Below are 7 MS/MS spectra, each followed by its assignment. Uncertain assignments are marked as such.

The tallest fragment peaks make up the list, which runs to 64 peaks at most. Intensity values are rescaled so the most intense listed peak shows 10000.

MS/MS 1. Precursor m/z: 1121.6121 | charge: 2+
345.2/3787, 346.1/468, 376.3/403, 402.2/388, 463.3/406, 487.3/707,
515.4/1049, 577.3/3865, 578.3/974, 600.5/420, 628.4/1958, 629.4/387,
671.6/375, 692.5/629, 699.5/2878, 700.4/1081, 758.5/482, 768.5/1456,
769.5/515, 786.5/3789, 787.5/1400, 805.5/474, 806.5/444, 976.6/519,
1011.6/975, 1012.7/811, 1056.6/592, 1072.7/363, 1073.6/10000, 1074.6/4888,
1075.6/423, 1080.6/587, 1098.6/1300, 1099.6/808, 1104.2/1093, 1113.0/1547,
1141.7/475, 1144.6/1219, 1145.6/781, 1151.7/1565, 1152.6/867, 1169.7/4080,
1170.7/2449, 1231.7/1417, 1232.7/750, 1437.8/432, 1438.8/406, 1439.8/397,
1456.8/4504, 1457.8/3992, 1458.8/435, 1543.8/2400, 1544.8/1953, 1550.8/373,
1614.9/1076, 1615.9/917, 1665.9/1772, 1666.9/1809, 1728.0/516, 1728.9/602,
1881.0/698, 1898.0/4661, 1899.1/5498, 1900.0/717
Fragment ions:
y1+ +K[+229.1629]: 376.3
y2+ +S: 463.3
y3+ +N: 577.3
y4+ +D: 692.5
y5+ +L: 805.5
y7+ +GN: 976.6
y8+ +P: 1073.6
y9+ +A: 1144.6
y10+ +S: 1231.7
y12+ +PQ: 1456.8
y13+ +S: 1543.8
y14+ +A: 1614.9
y15+ +L: 1728.0
y17+ +GI: 1898.0
b1+ +[+229.1629]-N[+0.9840]: 345.2
b2+ +G: 402.2
b3+ +I: 515.4
b4+ +L: 628.4
b5+ +A: 699.5
b6+ +S: 786.5
b8+ +PQ: 1011.6
b9+ +S: 1098.6
b10+ +A: 1169.7
b13+ +PGN: 1437.8
b14+ +L: 1550.8
b15+ +D: 1665.9
y8-NH3+: 1056.6
y17-NH3+: 1881.0
b6-H2O+: 768.5
b9-H2O+: 1080.6
b10-H2O+: 1151.7
a3+: 487.3
a4+: 600.5
a6+: 758.5
a10+: 1141.7
p-H2O++: 1113.0
y3+ iso1: 578.3
b4+ iso1: 629.4
b5+ iso1: 700.4
y8+ iso1: 1074.6
b9+ iso1: 1099.6
y9+ iso1: 1145.6
b10-H2O+ iso1: 1152.6
b10+ iso1: 1170.7
y10+ iso1: 1232.7
y12+ iso1: 1457.8
y13+ iso1: 1544.8
y14+ iso1: 1615.9
b15+ iso1: 1666.9
y15+ iso1: 1728.9
y17+ iso1: 1899.1
Candidate peptides:
#1 [+229.1629]-N[+0.9840]GILASPQSAPGNLDNSK[+229.1629] 0.99
Calculated mass: 2241.2007 Da
Share of listed intensity explained: 92%
Bond coverage: 15 of 17
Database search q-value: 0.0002

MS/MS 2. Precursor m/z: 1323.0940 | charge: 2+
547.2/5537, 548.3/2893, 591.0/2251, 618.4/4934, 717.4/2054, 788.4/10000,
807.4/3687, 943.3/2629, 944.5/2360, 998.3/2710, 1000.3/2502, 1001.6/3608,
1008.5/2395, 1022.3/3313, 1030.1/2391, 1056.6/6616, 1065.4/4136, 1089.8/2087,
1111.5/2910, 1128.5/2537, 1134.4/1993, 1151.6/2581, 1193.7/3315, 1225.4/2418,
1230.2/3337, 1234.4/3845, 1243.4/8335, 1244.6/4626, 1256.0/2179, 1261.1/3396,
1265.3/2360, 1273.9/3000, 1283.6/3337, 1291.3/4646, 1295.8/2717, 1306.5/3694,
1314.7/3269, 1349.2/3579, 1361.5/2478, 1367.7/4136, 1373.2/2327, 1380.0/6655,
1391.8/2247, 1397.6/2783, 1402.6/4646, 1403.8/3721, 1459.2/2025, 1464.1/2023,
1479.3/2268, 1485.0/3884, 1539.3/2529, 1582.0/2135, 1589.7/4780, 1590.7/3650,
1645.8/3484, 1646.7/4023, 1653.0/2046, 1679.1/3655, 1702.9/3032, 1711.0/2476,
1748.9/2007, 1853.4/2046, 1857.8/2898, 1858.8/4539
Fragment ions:
y5+: 717.4
y6+ +A: 788.4
y8+ +PD: 1000.3
y10+ +EN: 1243.4
y13+ +AC[+57.0215]D: 1589.7
y14+ +I: 1702.9
b2+ +[+229.1629]-WM: 547.2
b3+ +A: 618.4
b6+ +PEV: 943.3
b7+ +I: 1056.6
b10+ +AC[+57.0215]D: 1402.6
b12+ +EN: 1645.8
b14+ +PD: 1857.8
b10+ iso1: 1403.8
y13+ iso1: 1590.7
b12+ iso1: 1646.7
Candidate peptides:
#1 [+229.1629]-WMAPEVIAC[+57.0215]DENPDATYDYR 0.85
#2 something unlisted 0.15
Calculated mass: 2644.1777 Da
Share of listed intensity explained: 34%
Bond coverage: 8 of 19
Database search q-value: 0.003
Specificity: one end was not made by the enzyme

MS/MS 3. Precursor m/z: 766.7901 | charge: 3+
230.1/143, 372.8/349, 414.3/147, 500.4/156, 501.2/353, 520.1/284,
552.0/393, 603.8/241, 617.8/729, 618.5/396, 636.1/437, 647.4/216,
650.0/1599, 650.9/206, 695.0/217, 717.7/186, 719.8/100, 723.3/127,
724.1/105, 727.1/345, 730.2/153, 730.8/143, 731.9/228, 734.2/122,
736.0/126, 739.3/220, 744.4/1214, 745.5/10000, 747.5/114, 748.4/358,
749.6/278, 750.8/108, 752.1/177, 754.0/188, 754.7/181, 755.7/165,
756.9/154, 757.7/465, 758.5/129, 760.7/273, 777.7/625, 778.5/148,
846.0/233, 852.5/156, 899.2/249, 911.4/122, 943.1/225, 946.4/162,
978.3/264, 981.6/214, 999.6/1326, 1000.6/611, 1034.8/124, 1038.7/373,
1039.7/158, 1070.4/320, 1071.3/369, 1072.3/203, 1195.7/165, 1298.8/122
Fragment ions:
y4+: 647.4
y5+ +P: 744.4
y5++: 372.8
y8+ +PGT: 999.6
y10+ +PV: 1195.7
y13++ +PM[+15.9949]K[+229.1629]: 899.2
y15++ +AS: 978.3
b3+ +[+229.1629]-LAS: 501.2
b5+ +PM[+15.9949]: 745.5
b6++ +K[+229.1629]: 552.0
b8+ +PV: 1298.8
b8++: 650.0
b10++ +PG: 727.1
y8-H2O+: 981.6
p-H2O+++: 760.7
y8+ iso1: 1000.6
Candidate peptides:
#1 [+229.1629]-LASPM[+15.9949]K[+229.1629]PVPGTPPSSK[+229.1629] with an M+1 precursor 0.98
Calculated mass: 2296.3433 Da
Share of listed intensity explained: 64%
Bond coverage: 8 of 15
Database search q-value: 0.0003
Protein's organism: Homo sapiens

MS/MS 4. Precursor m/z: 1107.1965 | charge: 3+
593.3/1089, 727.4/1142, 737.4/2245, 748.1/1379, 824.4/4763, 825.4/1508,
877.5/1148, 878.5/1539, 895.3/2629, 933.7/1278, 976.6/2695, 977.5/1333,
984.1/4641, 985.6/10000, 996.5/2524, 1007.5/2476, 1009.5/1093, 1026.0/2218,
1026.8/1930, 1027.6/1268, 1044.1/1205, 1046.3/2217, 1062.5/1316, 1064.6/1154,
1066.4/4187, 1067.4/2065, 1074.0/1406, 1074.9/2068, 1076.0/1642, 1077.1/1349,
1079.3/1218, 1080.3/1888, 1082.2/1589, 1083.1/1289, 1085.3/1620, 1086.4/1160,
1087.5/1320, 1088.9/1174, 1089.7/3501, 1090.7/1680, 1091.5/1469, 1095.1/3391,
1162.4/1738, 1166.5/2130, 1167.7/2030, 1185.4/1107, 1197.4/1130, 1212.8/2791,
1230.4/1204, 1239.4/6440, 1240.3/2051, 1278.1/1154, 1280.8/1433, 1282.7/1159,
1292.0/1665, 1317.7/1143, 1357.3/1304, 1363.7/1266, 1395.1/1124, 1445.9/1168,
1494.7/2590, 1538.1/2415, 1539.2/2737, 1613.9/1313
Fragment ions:
y5+: 593.3
y8+ +SGS: 824.4
y9+ +A: 895.3
y10+ +T: 996.5
y12+ +GL: 1166.5
y15++ +TGE: 727.4
y27++: 1395.1
b6+: 878.5
b7+ +E: 1007.5
b12+: 1494.7
b15++ +EEI: 933.7
b16++ +T: 984.1
b20++: 1162.4
b21++ +T: 1212.8
b25++: 1363.7
b22-H2O++: 1239.4
b23-H2O++: 1282.7
y7+ or a5+: 737.4
y8+ iso1: 825.4
Candidate peptides:
#1 [+229.1629]-DVSSFLETTADVEEITGEGLTASGSGDVM[+15.9949]R with an M+1 precursor 0.90
Calculated mass: 3317.5660 Da
Share of listed intensity explained: 35%
Bond coverage: 11 of 29
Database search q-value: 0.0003
Protein's organism: Homo sapiens

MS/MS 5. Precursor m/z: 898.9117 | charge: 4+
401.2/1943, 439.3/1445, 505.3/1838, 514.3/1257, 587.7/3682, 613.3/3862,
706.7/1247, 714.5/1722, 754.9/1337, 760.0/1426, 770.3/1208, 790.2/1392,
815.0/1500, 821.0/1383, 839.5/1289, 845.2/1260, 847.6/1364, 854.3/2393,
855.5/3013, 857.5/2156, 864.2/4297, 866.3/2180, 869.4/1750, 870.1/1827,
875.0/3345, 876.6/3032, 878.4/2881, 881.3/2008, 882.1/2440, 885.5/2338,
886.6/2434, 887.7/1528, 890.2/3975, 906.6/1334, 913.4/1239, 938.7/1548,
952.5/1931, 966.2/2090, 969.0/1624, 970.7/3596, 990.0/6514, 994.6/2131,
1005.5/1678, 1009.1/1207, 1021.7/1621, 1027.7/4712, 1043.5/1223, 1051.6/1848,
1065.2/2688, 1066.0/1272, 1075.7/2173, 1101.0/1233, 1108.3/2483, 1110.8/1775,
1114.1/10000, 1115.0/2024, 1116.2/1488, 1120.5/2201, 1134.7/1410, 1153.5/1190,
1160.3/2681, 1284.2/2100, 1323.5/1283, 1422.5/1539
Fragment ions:
y3+ +S[+79.9663]PR: 439.3
y5+ +SS: 613.3
y16++: 845.2
y22++: 1153.5
b6+: 770.3
b9+ +GSI: 1027.7
b17++: 952.5
Candidate peptides:
#1 [+229.1629]-DAPSGIGSIFLSASELEDGSEEM[+15.9949]GQGAVSSS[+79.9663]PR 0.55
#2 [+229.1629]-DAPSGIGSIFLSASELEDGSEEM[+15.9949]GQGAVSS[+79.9663]SPR 0.10
#3 [+229.1629]-DAPSGIGSIFLSASELEDGSEEM[+15.9949]GQGAVS[+79.9663]SSPR 0.05
#4 something unlisted 0.30
Too few site-determining ions to place the modification firmly.

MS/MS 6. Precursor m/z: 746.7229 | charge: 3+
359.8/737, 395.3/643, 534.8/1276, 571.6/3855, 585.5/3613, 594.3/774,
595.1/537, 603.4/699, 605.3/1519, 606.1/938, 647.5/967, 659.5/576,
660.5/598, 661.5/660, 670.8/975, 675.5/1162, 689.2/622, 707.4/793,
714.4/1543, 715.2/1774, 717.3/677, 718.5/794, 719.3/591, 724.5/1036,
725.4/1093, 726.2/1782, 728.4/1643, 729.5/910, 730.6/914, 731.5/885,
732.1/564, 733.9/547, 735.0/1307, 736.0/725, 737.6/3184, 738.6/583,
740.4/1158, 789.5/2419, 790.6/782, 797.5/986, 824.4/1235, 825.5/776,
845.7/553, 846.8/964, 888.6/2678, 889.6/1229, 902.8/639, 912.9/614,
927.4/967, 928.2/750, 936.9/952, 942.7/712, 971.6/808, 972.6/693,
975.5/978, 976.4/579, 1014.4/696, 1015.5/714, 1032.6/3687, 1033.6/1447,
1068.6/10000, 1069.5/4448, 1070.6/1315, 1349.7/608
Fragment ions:
y6+: 661.5
y7+ +Y: 824.4
y8+ +F: 971.6
y9+ +P: 1068.6
y9++: 534.8
y10++ +H: 603.4
y12+ +SG: 1349.7
y12++: 675.5
b4+: 605.3
b5+ +L: 718.5
b6+ +A: 789.5
b7+ +V: 888.6
b8+ +S: 975.5
b9+ +G: 1032.6
b10++ +H: 585.5
b12++ +PF: 707.4
b15++ +YQV: 902.8
y10-H2O++: 594.3
b9-NH3+: 1015.5
b16-H2O++: 936.9
p-H2O+++: 740.4
b6+ iso1: 790.6
y7+ iso1: 825.5
b7+ iso1: 889.6
b8+ iso1: 976.4
b9+ iso1: 1033.6
y9+ iso1: 1069.5
Candidate peptides:
#1 [+229.1629]-SSSNLAVSGHPFYQVSATR with an M+1 precursor 0.99
Calculated mass: 2236.1439 Da
Share of listed intensity explained: 55%
Bond coverage: 11 of 18
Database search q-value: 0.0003
Protein's organism: Homo sapiens

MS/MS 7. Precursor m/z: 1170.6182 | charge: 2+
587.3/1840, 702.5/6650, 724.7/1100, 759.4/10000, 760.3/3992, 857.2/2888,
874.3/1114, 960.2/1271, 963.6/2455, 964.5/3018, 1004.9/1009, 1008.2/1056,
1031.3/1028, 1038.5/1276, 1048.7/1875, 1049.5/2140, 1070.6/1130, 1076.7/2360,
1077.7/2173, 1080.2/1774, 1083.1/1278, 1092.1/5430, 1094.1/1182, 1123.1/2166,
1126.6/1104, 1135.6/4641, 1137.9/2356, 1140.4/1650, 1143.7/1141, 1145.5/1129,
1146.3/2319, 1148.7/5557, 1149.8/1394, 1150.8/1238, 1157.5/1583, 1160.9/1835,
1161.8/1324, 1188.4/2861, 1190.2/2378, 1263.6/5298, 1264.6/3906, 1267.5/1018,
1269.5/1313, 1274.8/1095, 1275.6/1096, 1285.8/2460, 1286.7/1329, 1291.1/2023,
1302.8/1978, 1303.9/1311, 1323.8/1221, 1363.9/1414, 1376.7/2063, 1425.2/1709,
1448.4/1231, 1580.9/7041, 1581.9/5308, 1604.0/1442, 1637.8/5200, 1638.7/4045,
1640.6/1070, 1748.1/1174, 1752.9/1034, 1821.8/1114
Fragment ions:
y6+: 759.4
y7+ +D: 874.3
y10+ +PEY: 1263.6
y11+ +L: 1376.7
y13+ +FN: 1637.8
y14+ +D: 1752.9
b1+ +[+229.1629]-K[+229.1629]: 587.3
b2+ +D: 702.5
b4+ +FN: 963.6
b5+ +L: 1076.7
b7+ +PE: 1302.8
b9+ +YD: 1580.9
b14++: 1083.1
b7-NH3+: 1285.8
a5+: 1048.7
a7+: 1274.8
y6+ iso1: 760.3
y10+ iso1: 1264.6
b7-NH3+ iso1: 1286.7
b7+ iso1: 1303.9
b9+ iso1: 1581.9
y13+ iso1: 1638.7
Candidate peptides:
#1 [+229.1629]-K[+229.1629]DFNLPEYDLNVEER with an M+1 precursor 0.99
Calculated mass: 2338.2211 Da
Share of listed intensity explained: 49%
Bond coverage: 8 of 14
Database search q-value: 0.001
Protein's organism: Homo sapiens

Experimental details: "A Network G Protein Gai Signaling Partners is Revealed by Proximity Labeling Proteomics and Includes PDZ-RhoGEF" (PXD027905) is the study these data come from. The sample under study is from Homo sapiens. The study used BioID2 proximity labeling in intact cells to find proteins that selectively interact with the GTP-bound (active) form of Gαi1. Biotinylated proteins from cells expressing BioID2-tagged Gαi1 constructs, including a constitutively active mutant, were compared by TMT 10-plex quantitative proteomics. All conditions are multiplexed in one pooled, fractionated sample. The proteins underwent trypsin digestion. Acquisition: CID on Orbitrap Fusion. Fragment masses are of low resolution, good to about 0.5 m/z.